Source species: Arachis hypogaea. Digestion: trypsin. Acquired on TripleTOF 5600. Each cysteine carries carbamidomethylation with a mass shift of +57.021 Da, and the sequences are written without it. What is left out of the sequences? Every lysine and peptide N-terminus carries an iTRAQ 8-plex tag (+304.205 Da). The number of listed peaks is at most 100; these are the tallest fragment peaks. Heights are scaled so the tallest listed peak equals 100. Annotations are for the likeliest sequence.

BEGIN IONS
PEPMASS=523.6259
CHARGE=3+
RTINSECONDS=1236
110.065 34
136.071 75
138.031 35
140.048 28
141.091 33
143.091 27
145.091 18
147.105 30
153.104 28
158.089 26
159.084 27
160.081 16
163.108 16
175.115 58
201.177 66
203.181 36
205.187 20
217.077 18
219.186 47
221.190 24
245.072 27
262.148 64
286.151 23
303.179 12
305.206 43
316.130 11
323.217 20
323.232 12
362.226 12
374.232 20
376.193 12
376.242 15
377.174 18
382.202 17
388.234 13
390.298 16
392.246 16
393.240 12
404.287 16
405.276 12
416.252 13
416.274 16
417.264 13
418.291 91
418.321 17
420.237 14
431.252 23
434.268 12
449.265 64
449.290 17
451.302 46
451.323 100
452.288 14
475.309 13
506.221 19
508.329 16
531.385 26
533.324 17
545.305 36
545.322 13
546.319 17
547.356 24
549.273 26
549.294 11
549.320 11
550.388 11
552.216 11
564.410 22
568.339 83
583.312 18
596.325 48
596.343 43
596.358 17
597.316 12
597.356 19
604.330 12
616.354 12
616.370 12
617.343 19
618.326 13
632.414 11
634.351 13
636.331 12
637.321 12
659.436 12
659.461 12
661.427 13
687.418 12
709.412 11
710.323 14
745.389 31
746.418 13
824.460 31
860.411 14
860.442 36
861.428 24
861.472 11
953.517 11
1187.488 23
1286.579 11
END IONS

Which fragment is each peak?
| m/z | ion |
|---|---|
| 303.179 | y2 +QR |
| 545.305 | y4 +EL |
| 745.389 | y6 +EA |
| 860.411 | y7 +D |
| 392.246 | b1 +S |
| 449.265 | b2 +G |
| 596.343 | b3 +F |
| 709.412 | b4 +I |
| 824.460 | b5 +D |
| 286.151 | y2-NH3 |
| 431.252 | b2-H2O |
| 568.339 | a3 |

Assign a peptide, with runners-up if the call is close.
SGFIDEAELQR, 99%

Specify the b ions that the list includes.
b1, b2, b3, b4 and b5.

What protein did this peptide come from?
EF-hand domain-containing protein (Ahy_A08g039506, A0A445BWZ3), residues 128 to 138; number of other genes with the same peptide: 1.

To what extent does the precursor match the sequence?
The theoretical value, m/z 523.6122, yields a relative error of +26.1 ppm.

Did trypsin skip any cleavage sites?
The peptide contains none.